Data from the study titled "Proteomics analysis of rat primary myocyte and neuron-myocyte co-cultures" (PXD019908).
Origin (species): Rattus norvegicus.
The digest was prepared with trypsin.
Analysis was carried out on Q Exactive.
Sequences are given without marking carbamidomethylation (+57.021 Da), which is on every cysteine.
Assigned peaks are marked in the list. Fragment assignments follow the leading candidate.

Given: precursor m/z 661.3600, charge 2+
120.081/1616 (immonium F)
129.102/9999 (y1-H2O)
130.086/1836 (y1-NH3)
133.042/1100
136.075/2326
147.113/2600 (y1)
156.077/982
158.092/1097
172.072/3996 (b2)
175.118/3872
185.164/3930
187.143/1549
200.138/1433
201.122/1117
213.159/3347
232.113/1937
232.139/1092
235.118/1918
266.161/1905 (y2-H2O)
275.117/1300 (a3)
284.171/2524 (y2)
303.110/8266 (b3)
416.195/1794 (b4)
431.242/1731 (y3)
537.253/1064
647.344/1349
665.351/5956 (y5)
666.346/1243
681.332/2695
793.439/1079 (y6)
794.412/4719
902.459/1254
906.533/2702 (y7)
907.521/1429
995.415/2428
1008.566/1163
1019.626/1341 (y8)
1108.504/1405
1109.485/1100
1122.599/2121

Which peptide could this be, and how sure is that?
NGMILKPHFHK
Estimated confidence: 99%